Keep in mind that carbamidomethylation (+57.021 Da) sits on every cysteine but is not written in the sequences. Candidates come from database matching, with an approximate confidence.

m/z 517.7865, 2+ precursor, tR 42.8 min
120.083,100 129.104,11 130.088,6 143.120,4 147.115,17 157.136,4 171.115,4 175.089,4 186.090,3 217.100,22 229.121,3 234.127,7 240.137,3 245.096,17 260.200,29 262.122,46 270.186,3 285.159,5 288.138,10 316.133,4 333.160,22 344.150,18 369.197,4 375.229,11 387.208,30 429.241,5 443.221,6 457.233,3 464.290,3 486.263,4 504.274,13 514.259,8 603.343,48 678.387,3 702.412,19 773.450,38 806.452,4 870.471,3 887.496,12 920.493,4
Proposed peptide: FNAVVEDIK
ID confidence: 0.99
Close rivals: none close
Chemical formula: C47H75N11O15
Mass error: +13.6 ppm
Explained intensity: 82%
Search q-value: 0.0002
From protein: Protein translocase subunit SecA (secA, A0AAW9JZ44)
Annotated peaks: y1 147.115, y2 260.200, y3 375.229, y4 504.274, y5 603.343, y6 702.412, y7 773.450, y8 887.496, b2 262.122, b3 333.160, y1-H2O 129.104, y1-NH3 130.088, y4-H2O 486.263, y8-NH3 870.471, b2-NH3 245.096, b3-NH3 316.133, a2 234.127, int(AV-CO) 143.120, int(AV) 171.115, int(NA) 186.090, int(VE) 229.121, int(AVV) 270.186, int(NAV) 285.159, int(VED) 344.150, int(VVED) 443.221, int(VEDI) 457.233, imm(F) 120.083

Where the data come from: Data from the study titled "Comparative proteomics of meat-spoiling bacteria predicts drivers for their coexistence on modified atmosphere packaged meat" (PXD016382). Conditions of this sample: material: bacterial cells; medium: meat simulation medium; time: exponential growth phase. Cleaved with trypsin. Note that the data were acquired on Q Exactive HF-X with HCD fragmentation.